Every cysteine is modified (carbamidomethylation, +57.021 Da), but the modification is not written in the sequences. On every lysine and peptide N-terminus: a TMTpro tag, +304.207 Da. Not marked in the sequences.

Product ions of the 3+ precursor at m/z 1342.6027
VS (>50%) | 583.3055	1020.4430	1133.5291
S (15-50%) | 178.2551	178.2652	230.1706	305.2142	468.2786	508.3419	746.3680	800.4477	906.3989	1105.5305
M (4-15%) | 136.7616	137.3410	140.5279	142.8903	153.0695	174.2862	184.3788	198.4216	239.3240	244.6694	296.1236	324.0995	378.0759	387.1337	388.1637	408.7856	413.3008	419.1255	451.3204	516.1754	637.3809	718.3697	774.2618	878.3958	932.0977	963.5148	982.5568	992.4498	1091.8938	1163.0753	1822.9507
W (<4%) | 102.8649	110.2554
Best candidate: YDYCNIPECEEECMYCSGEKYEGK 90%
Mods: only the fixed ones | Molecular formula: C153[13C]21H260N34[15N]6O58S5 | Monoisotopic mass: 4024.7755 Da | Mass error: +2.7 ppm | Bond coverage: 10 of 23 | Precursor neutral mass: 4024.786 Da
Annotation:
b(5) 1020.4430
b(2) 583.3055
b(6) 1133.5291
a(6) 1105.5305
b(1) 468.2786
b(4) 906.3989
y(2) 508.3419
b(3) 746.3680
y(4) 800.4477
intact tag 305.2142
y(1) 451.3204
a(5) 992.4498
PEC internal 387.1337
y(3) 637.3809
PECEEE internal 774.2618
a(3) 718.3697
CNI internal 388.1637
ECE internal 419.1255
PECE internal 516.1754
YC internal 324.0995

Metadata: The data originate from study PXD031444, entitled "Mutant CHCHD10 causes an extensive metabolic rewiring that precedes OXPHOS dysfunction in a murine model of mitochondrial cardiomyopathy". Biological source: Mus musculus. Conditions of this sample: material: heart. Protease: trypsin. MS instrument: Orbitrap Fusion Lumos | fragmentation: HCD.